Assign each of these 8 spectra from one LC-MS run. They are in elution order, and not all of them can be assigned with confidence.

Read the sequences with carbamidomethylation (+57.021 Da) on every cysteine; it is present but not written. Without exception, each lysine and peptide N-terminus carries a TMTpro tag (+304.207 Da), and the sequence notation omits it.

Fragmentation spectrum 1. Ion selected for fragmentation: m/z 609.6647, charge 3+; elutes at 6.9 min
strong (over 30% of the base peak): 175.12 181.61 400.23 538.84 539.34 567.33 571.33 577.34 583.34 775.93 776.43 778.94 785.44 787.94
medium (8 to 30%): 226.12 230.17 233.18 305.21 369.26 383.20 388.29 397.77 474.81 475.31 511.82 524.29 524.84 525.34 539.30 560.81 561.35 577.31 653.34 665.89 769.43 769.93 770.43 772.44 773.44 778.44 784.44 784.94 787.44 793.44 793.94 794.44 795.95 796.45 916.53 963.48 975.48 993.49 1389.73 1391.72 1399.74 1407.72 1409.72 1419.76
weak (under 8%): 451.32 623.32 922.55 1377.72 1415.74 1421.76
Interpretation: KGPGQPSS(+79.97)PQR (fairly high); alternatively KGPGQPS(+79.97)SPQR (very low)
Protein's organism: Homo sapiens
Assignments, taking the likeliest candidate: 175.12 y1, 305.21 cleaved tag, 369.26 b1++, 383.20 y3-NH3, 397.77 b2++, 400.23 y3, 474.81 b4++, 475.31 b4++ 13C, 538.84 b5++, 539.34 b5++ 13C, 653.34 y6-H3PO4

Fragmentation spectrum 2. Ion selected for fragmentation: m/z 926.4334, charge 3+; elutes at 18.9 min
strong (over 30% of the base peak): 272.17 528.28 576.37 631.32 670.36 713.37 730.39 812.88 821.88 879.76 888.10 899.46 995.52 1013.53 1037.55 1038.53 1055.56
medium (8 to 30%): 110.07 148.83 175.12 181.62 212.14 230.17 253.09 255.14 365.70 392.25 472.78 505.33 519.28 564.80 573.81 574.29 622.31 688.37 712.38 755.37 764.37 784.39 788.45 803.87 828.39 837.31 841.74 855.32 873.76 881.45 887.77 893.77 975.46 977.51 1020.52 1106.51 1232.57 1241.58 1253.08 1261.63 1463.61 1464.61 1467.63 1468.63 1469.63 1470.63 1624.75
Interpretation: SLAPDRS(+79.97)DDEHDPLDNTSRPR (high)
Protein's organism: Homo sapiens
Assignments: 110.07 immonium H, 175.12 y1, 253.09 internal-HD, 255.14 y2-NH3, 272.17 y2, 365.70 y6++, 392.25 b1, 472.78 b6++, 505.33 b2, 519.28 y9-H2O++, 528.28 y9++, 564.80 b8-H3PO4++, 576.37 b3, 622.31 b9-H3PO4++, 712.38 y6-H2O, 713.37 y6-NH3, 730.39 y6, 755.37 b11-H3PO4++, 788.45 b5, 812.88 b12-H3PO4++, 828.39 y7-NH3, 893.77 prec-H3PO4+++, 975.46 b15-H3PO4++, 1037.55 y9-H2O, 1038.53 y9-NH3, 1055.56 y9, 1470.63 b10, 1624.75 b12-H3PO4

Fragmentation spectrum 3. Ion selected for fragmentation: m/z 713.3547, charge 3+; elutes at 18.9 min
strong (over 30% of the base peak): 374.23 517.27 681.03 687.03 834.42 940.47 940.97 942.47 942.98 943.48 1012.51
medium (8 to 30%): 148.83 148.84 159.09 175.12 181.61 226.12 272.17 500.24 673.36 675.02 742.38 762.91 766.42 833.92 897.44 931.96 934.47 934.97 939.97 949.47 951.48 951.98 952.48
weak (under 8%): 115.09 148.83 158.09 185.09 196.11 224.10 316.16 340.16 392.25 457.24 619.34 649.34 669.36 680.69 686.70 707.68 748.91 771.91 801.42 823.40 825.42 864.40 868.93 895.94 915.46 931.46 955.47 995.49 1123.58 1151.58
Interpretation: S(+79.97)PSWQRPNQGVPSTGR (fairly high)
Protein's organism: Homo sapiens
Assignments: 158.09 y1-NH3, 159.09 immonium W, 175.12 y1, 316.16 y3-NH3, 500.24 y5-NH3, 517.27 y5, 673.36 y7, 680.69 prec-H3PO4+++, 707.68 prec-NH3+++, 801.42 y8, 833.92 y15++, 897.44 y9-H2O, 915.46 y9, 995.49 y10-NH3, 1012.51 y10, 1151.58 y11-NH3

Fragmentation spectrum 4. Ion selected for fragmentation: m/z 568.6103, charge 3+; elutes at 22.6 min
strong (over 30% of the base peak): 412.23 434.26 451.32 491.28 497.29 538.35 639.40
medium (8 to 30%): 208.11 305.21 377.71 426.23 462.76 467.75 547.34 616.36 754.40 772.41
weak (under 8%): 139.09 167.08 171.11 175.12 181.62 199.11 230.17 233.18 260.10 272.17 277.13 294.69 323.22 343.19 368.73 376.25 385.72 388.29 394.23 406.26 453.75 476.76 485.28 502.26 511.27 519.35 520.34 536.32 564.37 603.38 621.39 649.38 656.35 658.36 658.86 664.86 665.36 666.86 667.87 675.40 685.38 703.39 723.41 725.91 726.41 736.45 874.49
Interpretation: EIS(+79.97)SS(+79.97)PTSK (medium); alternatively EISS(+79.97)S(+79.97)PTSK (very low)
Protein's organism: Homo sapiens
Assignments, taking the likeliest candidate: 305.21 cleaved tag, 368.73 y4++, 406.26 a1, 434.26 b1, 451.32 y1, 519.35 a2, 520.34 y2-H2O, 538.35 y2, 547.34 b2, 616.36 b3-H3PO4, 621.39 y3-H2O, 639.40 y3, 703.39 b4-H3PO4, 736.45 y4

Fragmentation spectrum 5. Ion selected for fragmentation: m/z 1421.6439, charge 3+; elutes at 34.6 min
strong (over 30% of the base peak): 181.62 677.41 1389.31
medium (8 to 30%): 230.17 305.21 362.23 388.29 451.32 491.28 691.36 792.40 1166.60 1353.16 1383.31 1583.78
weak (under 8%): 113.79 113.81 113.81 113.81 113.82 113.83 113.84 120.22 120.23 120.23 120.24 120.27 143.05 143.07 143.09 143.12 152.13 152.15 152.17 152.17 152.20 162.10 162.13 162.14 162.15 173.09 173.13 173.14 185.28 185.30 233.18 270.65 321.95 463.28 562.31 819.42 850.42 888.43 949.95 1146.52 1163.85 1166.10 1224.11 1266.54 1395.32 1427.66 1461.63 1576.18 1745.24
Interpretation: GEAEQS(+79.97)EEEADEEDKAEDAREEEYEPEK (fairly high)
Protein's organism: Homo sapiens
Assignments: 305.21 cleaved tag, 362.23 b1, 451.32 y1, 463.28 a2, 491.28 b2, 562.31 b3, 677.41 y3, 691.36 b4, 792.40 y10++, 819.42 b5, 888.43 b6-H3PO4, 949.95 y13++, 1146.52 b8-H3PO4, 1166.10 y14++, 1461.63 b11-H3PO4, 1583.78 y10

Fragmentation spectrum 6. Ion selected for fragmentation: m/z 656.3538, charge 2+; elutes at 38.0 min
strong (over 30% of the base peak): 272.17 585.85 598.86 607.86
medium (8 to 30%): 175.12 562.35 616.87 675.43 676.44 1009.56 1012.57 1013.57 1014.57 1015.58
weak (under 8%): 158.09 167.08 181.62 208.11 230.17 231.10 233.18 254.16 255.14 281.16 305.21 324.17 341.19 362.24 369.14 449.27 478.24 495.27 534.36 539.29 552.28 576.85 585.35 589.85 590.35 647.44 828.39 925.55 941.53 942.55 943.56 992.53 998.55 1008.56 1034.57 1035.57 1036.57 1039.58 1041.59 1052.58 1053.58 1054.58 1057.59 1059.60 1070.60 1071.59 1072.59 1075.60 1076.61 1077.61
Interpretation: GSLLPTS(+79.97)PR (fairly high)
Assignments: 158.09 y1-NH3, 175.12 y1, 254.16 y2-H2O, 255.14 y2-NH3, 272.17 y2, 305.21 cleaved tag, 341.19 y3-H3PO4, 362.24 b1, 449.27 b2, 534.36 a3, 539.29 y5-H3PO4, 562.35 b3, 647.44 a4, 675.43 b4, 942.55 b7-H3PO4

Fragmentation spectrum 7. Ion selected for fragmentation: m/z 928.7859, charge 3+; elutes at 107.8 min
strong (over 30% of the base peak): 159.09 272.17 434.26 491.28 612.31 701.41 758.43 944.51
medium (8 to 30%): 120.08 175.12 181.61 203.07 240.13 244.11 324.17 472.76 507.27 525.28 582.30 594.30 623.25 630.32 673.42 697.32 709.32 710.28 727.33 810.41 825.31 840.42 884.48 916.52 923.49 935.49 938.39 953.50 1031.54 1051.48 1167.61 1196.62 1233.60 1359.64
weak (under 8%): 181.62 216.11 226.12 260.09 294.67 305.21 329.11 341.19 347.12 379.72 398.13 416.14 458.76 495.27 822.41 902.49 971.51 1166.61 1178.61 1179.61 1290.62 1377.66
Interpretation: EGPLGWSSDGSLGSVLLDSPSS(+79.97)PR (high)
Protein's organism: Homo sapiens
Assignments: 159.09 immonium W, 175.12 y1, 203.07 internal-SD, 216.11 internal-GW-CO, 244.11 internal-GW, 260.09 internal-SDG, 272.17 y2, 305.21 cleaved tag, 341.19 y3-H3PO4, 347.12 internal-SSDG, 434.26 b1, 491.28 b2, 525.28 y5-H3PO4, 612.31 y6-H3PO4, 623.25 y5, 673.42 a4, 701.41 b4, 710.28 y6, 727.33 y7-H3PO4, 758.43 b5, 825.31 y7, 840.42 y8-H3PO4, 916.52 a6, 938.39 y8, 944.51 b6, 953.50 y9-H3PO4, 1031.54 b7, 1051.48 y9, 1196.62 y12-H3PO4, 1233.60 b9, 1290.62 b10, 1359.64 b11-H2O, 1377.66 b11

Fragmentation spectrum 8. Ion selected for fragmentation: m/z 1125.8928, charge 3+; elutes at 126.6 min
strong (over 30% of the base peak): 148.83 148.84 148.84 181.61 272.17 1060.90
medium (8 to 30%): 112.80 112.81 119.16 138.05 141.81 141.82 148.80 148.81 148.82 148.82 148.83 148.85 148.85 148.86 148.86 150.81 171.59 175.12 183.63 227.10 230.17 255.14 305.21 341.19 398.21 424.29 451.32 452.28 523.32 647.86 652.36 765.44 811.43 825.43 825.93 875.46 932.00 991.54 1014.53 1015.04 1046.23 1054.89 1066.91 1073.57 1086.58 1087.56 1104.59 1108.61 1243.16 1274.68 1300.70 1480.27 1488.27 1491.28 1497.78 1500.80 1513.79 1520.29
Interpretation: FAELPEFRPEEVLPS(+79.97)PTLQSLATS(+79.97)PR (low); alternatively FAELPEFRPEEVLPSPTLQS(+79.97)LATS(+79.97)PR (very low); alternatively FAELPEFRPEEVLPSPTLQSLAT(+79.97)S(+79.97)PR (very low)
Assignments, taking the likeliest candidate: 175.12 y1, 255.14 y2-NH3, 272.17 y2, 305.21 cleaved tag, 341.19 y3-H3PO4, 424.29 a1, 452.28 b1, 523.32 b2, 647.86 b8++, 652.36 b3, 765.44 b4, 825.43 b11++, 825.93 b11++ 13C, 991.54 b6, 1014.53 b15-H3PO4++, 1015.04 b15-H3PO4++ 13C

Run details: Sample organism: Homo sapiens. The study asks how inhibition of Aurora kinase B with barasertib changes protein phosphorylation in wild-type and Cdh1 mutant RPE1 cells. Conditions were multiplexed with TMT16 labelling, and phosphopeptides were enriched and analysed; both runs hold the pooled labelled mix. Recorded for this sample: strain: RPE1; material: cells; tmt mix: wild type and Cdh1 mutant, barasertib and untreated. Digestion was done with trypsin. Instrument: Orbitrap Eclipse; fragmentation: HCD.